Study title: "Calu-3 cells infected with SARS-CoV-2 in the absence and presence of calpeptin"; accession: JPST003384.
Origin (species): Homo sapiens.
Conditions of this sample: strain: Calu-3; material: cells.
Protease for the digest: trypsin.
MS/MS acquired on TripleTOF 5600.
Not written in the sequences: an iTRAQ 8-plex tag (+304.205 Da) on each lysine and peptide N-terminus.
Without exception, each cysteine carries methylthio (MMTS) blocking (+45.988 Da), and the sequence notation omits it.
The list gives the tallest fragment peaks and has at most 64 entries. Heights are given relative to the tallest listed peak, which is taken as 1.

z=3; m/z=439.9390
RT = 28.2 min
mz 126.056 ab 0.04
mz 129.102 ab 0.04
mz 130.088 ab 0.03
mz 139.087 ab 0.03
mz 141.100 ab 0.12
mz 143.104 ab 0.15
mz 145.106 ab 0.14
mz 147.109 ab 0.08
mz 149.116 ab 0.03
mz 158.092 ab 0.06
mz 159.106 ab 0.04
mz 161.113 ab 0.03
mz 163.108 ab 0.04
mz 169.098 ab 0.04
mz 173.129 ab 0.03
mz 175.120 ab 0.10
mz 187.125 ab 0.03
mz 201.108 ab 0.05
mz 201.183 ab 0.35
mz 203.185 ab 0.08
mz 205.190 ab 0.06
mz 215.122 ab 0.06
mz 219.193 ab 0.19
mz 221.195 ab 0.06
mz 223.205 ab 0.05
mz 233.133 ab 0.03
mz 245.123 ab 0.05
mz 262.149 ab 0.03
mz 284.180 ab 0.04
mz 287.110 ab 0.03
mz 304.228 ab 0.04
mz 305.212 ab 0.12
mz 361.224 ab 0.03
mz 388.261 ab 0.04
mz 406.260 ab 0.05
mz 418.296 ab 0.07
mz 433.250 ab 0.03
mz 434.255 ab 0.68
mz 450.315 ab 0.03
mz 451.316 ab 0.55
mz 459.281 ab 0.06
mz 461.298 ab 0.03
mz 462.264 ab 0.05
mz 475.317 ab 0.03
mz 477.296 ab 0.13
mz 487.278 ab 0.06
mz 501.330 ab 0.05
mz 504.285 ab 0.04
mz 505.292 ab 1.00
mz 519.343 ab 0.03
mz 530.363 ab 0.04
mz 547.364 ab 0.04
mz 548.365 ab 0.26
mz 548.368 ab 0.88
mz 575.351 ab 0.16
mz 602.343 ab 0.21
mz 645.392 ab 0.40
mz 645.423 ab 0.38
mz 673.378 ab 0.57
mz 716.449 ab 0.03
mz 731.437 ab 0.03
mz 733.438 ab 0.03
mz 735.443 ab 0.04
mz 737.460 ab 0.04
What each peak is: 451.316: y1 +K, 548.368: y2 +P, 645.423: y3 +P, 716.449: y4 +A, 434.255: b1 +E, 505.292: b2 +A, 602.343: b3 +P, 673.378: b4 +A, 487.278: b2-18, 406.260: a1, 477.296: a2, 169.098: int(AP), 305.212: whole tag
Candidate sequences:
- EAPAPPK (prob. 98%)
Share of listed intensity explained: 57% | Backbone bonds with an ion: 6 of 6 | Protein: Large ribosomal subunit protein uL23 (RPL23A, P62750) | Neutral mass: 1316.795 Da | Order not fixed by the main ion series: none